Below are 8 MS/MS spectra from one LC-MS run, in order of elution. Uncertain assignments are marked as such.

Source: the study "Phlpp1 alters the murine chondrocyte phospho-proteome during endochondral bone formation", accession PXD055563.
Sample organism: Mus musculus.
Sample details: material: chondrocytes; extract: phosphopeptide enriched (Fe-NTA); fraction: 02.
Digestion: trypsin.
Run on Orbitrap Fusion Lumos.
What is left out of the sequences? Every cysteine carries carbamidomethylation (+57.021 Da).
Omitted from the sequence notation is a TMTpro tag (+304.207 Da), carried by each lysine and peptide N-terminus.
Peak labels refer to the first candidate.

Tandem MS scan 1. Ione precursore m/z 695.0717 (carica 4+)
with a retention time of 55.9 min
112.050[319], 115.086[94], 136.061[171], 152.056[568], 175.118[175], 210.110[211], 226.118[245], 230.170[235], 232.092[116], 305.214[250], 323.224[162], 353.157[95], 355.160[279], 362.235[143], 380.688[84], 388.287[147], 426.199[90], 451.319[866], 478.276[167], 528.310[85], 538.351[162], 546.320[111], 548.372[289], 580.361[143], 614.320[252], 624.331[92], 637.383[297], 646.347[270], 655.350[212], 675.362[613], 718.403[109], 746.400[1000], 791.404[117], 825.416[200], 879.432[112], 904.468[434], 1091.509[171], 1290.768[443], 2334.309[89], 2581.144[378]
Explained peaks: y1 451.32, y2 580.36, y3 637.38, b1 362.24, b3 546.32, b4 675.36, b5 746.40, b3-H2O 528.31, a5 718.40, internal PQE 355.16, internal EAPQ 426.20, cleaved tag 305.21
Best match: GPSEAPQEAEAEEGATS[Phospho]DGEK (60%); GPSEAPQEAEAEEGAT[Phospho]SDGEK (30%)
The fragments leave the site open.

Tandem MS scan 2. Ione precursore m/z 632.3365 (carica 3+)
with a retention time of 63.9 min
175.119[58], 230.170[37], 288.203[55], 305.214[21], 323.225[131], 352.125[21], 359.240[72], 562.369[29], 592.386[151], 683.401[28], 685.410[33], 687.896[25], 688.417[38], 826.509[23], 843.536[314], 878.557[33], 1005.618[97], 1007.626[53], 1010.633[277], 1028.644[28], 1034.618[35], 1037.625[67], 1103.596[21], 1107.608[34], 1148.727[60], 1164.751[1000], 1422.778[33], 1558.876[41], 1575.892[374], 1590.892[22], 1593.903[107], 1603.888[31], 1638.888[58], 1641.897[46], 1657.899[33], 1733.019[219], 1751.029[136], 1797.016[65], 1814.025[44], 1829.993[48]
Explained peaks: y1 175.12, y2 288.20, y3 359.24, cleaved tag 305.21
Best match: M[Oxidation]KS[Phospho]LEQDALR (90%)
Calculated monoisotopic mass: 1893.9880 Da | Mass error: -0.2 ppm | Share of listed intensity explained: 5% | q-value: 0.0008 | Order not shown by the fragments: M1-D7

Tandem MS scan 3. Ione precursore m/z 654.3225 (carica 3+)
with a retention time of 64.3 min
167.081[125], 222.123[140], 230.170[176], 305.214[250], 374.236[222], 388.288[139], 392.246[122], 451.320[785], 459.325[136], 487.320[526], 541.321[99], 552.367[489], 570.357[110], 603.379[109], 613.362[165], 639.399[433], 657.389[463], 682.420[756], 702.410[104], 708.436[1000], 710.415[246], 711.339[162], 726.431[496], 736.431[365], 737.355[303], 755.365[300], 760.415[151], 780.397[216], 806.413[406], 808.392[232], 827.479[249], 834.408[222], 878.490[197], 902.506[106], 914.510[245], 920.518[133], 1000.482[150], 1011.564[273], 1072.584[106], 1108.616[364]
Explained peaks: y1 451.32, y2 552.37, y3 639.40, y4 726.43, y5 827.48, y6 914.51, y7 1011.56, y8 1108.62, b1 392.25, b2-H2O 487.32, b4-H3PO4 755.37, cleaved tag 305.21
Best match: SIT[Phospho]S[Phospho]PPSTSSTK (50%); S[Phospho]ITS[Phospho]PPSTSSTK (40%)
The fragments leave the site open.

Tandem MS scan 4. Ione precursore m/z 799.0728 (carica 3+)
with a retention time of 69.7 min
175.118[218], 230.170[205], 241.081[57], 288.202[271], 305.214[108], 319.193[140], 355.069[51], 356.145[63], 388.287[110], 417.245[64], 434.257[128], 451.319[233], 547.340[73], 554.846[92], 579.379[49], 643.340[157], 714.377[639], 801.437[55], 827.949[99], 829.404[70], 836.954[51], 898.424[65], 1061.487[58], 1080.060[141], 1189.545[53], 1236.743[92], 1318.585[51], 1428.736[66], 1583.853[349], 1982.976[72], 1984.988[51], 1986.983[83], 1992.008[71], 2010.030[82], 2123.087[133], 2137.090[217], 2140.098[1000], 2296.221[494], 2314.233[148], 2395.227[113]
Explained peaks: y1 175.12, y2 288.20, y3 417.25, y5 643.34, y6 714.38, y7 829.40, b1 434.26, b2 547.34, b4 2+ 554.85, b5 1236.74, y8-H3PO4 898.42, y9-H3PO4 1061.49, y10-H3PO4 1189.55, y11-H3PO4 1318.59, b8-H3PO4 1583.85, b9-H3PO4 2+ 827.95, b12-H3PO4 2010.03, internal PEE 356.15, cleaved tag 305.21
Best match: ELKEQYS[Phospho]DAPEEIR (99%)
Calculated monoisotopic mass: 2394.1965 Da | Mass error: +0.0 ppm | Share of listed intensity explained: 44% | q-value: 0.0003 | Order not shown by the fragments: K3-E4, Y6-S7, P10-E11

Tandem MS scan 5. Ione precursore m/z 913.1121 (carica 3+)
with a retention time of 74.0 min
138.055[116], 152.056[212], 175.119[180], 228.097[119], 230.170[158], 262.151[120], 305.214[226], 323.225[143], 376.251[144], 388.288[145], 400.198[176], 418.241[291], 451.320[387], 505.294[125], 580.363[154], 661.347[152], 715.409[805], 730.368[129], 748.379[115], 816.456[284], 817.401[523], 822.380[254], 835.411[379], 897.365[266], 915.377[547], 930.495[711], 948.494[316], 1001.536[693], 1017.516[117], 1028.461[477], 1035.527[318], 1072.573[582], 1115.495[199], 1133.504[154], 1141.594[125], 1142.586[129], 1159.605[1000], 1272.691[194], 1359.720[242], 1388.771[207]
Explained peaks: y1 175.12, y2 262.15, y4 418.24, y7 715.41, y8 816.46, y9 930.50, y10 1001.54, y11 1072.57, y12 1159.61, y13 1272.69, y14 1359.72, b1 376.25, b2 505.29, b8 1133.50, y12-H2O 1141.59, y12-NH3 1142.59, b4-H3PO4 661.35, b5-H3PO4 748.38, b6-H3PO4 835.41, b6-H2O 915.38, b7-H3PO4 948.49, b7-H2O 1028.46, b8-H3PO4 1035.53, b8-H2O 1115.50, cleaved tag 305.21
Best match: AES[Phospho]SSSISSSASLSAANTPTVGVSR (50%); AESS[Phospho]SSISSSASLSAANTPTVGVSR (35%); AESSS[Phospho]SISSSASLSAANTPTVGVSR (10%)
The fragments leave the site open.

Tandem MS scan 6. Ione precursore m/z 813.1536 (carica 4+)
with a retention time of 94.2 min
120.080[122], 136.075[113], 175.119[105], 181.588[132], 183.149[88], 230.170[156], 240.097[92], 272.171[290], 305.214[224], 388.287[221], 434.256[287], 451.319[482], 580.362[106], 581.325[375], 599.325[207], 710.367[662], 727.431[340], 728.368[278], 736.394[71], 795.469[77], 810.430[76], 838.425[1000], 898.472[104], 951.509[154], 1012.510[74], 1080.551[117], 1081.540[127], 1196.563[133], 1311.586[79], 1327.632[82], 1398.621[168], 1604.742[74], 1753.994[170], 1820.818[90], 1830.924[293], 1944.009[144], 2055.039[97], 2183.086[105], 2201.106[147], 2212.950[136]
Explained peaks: y1 175.12, y2 272.17, y5 599.33, y6 728.37, y8 898.47, y9 1012.51, b1 434.26, b2 581.33, b3 710.37, b4 838.43, b5 951.51, b6 1080.55, b9 1753.99, y10-H3PO4 1081.54, y11-H3PO4 1196.56, y12-H3PO4 1311.59, y13-H3PO4 1398.62, y14-H3PO4 1830.92, y15-H3PO4 1944.01, y17-H3PO4 2201.11, a4 810.43, Imm-F 120.08, cleaved tag 305.21
Best match: EFEQIEQLKSDDS[Phospho]NGIENNVPR (99%)
Calculated monoisotopic mass: 3248.5848 Da | Mass error: +0.2 ppm | Share of listed intensity explained: 68% | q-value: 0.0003 | Order not shown by the fragments: Q7-K9, S10-S13, G15-I16, N18-V20

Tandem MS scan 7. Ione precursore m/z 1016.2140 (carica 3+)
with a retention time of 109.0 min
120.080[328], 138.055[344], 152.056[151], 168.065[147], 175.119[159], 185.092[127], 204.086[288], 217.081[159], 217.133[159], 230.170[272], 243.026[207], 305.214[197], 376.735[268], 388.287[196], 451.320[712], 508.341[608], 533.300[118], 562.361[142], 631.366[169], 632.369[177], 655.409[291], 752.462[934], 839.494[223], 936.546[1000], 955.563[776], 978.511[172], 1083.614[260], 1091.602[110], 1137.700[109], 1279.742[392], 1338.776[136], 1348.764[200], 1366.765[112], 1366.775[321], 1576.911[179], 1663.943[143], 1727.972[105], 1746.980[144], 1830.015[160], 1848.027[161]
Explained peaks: y1 451.32, y2 508.34, y3 655.41, y4 752.46, y4 2+ 376.74, y5 839.49, y6 936.55, y7 1083.61, b2 562.36, y7-H2O 2+ 533.30, b7-H3PO4 955.56, b10-H3PO4 1279.74, b11-H3PO4 1366.78, b13-H3PO4 1576.91, b14-H3PO4 1663.94, internal SP 185.09, Imm-F 120.08, cleaved tag 305.21
Best match: TRPGAVS[Phospho]PLNSPLSTTFPSPFGK (90%); TRPGAVSPLNS[Phospho]PLSTTFPSPFGK (10%)
The fragments leave the site open.
Calculated monoisotopic mass: 3045.6186 Da | Mass error: +0.5 ppm | Share of listed intensity explained: 65% | Order not shown by the fragments: T1-R2, P3-T16

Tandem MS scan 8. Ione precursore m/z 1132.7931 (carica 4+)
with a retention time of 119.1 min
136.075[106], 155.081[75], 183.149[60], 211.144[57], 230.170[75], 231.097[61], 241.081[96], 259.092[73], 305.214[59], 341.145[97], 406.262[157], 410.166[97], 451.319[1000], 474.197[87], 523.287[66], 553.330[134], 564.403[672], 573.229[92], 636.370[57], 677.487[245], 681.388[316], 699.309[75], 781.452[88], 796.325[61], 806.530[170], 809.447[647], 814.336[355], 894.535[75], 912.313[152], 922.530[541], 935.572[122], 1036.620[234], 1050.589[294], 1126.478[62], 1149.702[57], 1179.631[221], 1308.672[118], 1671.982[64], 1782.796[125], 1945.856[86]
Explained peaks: y1 451.32, y2 564.40, y3 677.49, y4 806.53, y5 935.57, y6 1036.62, y7 1149.70, y13 1671.98, b1 406.26, b2 553.33, b3 681.39, b4 809.45, b5 922.53, b6 1050.59, b7 1179.63, b8 1308.67, b12 1782.80, b13 1945.86, a4 781.45, a5 894.54, internal PG 155.08, internal PL-CO 183.15, internal PL 211.14, internal TE 231.10, internal EE-H2O 241.08, internal EE 259.09, internal PQD 341.15, internal PSAGPL 523.29, Imm-Y 136.08, cleaved tag 305.21
Best match: TFQQIQEEEDDDYPGSYS[Phospho]PQDPSAGPLLTEELIK (75%); TFQQIQEEEDDDYPGS[Phospho]YSPQDPSAGPLLTEELIK (20%)
The fragments leave the site open.